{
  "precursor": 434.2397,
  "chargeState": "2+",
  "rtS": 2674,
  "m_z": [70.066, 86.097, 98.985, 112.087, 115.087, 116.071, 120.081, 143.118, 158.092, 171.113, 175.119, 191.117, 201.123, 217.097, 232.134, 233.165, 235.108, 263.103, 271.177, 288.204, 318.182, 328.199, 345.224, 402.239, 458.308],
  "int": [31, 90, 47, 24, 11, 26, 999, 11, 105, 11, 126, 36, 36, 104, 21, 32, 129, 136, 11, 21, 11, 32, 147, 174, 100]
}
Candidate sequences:
1. FDFLGLR 0.99
Mods: none
Chemical formula: C42H62N10O10
Calculated monoisotopic mass: 866.4650 Da
Precursor error: -0.2 ppm
Matched intensity: 79%
Cleavages seen: 5 of 6
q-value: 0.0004
Peak assignments: {"86.097": "L/I immonium", "112.087": "R-17 immonium", "120.081": "F immonium", "143.118": "internal LG-28", "158.092": "y1-17", "171.113": "internal LG", "175.119": "y1", "235.108": "a2", "263.103": "b2", "271.177": "y2-17", "288.204": "y2", "318.182": "internal FLG", "328.199": "y3-17", "345.224": "y3", "458.308": "y4"}

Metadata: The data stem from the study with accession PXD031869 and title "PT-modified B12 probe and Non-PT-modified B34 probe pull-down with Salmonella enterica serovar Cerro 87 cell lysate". Sample species: Salmonella enterica subsp. enterica serovar Cerro. The sample: strain: Cerro 87; material: cell lysate pull-down; medium: LB; treatment: PT-modified DNA probe B12 pull-down. The sample was digested using trypsin. Mass spectrometer: Q Exactive.